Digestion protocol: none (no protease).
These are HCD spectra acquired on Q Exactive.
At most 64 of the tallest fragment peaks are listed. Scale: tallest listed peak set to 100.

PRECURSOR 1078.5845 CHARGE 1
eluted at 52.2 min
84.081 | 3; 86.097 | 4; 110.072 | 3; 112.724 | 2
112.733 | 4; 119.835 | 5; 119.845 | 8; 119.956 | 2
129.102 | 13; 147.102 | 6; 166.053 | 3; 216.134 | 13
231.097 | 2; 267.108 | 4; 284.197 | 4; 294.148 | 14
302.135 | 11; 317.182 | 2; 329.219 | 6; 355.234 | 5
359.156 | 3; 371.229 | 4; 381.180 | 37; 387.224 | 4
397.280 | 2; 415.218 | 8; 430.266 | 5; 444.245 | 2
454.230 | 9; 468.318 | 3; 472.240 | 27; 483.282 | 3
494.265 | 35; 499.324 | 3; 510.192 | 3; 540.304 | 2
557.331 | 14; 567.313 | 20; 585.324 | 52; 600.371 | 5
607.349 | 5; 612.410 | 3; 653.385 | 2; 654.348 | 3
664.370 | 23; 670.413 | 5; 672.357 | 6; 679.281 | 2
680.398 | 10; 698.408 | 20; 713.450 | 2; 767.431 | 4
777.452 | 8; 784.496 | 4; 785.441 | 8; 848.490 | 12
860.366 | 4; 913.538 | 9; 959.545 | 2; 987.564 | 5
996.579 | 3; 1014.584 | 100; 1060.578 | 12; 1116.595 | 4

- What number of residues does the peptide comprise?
  Length: 10 residues.

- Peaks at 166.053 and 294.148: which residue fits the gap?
  gap=128.095; residue=lysine (K); residue mass=128.095

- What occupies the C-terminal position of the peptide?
  Methionine, written M.

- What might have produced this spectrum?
  TEAIGIISKM[Oxidation] [high]

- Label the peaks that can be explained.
  immonium K-NH3 84.08
immonium L/I 86.10
y1 166.05
internal-SK 216.13
b2 231.10
internal-IGI 284.20
y2 294.15
b3 302.14
y3-CH4SO 317.18
internal-ISK 329.22
internal-AIGI 355.23
internal-GIIS 371.23
y3 381.18
a4 387.22
internal-IGII 397.28
b4 415.22
y4-CH4SO 430.27
a5 444.25
b5-H2O 454.23
b5 472.24
y4 494.27
a6 557.33
b6-H2O 567.31
b6 585.32
y6-CH4SO 600.37
y5 607.35
y6 664.37
a7 670.41
b7-H2O 680.40
b7 698.41
b8-H2O 767.43
y7 777.45
y8-CH4SO 784.50
b8 785.44
y8 848.49
b9 913.54
precursor-CH4SO 1014.58
precursor-H2O 1060.58

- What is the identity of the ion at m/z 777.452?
  The ion y7 accounts for m/z 777.452: the last 7 residues (IGIISKM), charge 1+.

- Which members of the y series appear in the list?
  y1, y2, y3, y4, y5, y6, y7 and y8.

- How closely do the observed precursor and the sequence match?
  We calculate m/z 1078.5813, so the error is +3.0 ppm.

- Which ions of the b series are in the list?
  b2, b3, b4, b5, b6, b7, b8 and b9.